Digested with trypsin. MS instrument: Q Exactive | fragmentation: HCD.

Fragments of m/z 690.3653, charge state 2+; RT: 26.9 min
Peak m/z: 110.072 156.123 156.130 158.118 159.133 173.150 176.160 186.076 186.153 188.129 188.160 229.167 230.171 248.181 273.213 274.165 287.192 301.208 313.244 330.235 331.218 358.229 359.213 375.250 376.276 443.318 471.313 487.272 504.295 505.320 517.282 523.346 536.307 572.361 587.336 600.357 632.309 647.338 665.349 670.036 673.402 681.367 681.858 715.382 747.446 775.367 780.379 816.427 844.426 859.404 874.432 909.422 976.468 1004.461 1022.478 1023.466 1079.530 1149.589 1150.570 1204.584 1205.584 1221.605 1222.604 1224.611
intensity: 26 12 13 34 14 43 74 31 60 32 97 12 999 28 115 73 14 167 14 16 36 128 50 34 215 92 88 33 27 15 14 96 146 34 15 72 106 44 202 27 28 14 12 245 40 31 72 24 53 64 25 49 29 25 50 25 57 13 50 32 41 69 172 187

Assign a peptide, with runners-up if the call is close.
[TMT6plex]-AGLEDEC[Carbamidomethyl]K[TMT6plex]
ID confidence: near certain, 99%

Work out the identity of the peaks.
376.276: y1
536.307: y2
665.349: y3
780.379: y4
909.422: y5
1079.530: y7
301.208: b1
358.229: b2
471.313: b3
600.357: b4
715.382: b5
844.426: b6
1004.461: b7
647.338: y3-H2O
273.213: a1
330.235: a2
443.318: a3
572.361: a4
816.427: a6
976.468: a7
681.367: prec-H2O²⁺
681.858: prec-NH3²⁺
230.171: whole tag

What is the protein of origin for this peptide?
Transport and Golgi organization protein 1 homolog (Mia3, Q8BI84), residues 1534 to 1541.

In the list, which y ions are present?
y1, y2, y3, y4, y5 and y7.

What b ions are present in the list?
b1, b2, b3, b4, b5, b6 and b7.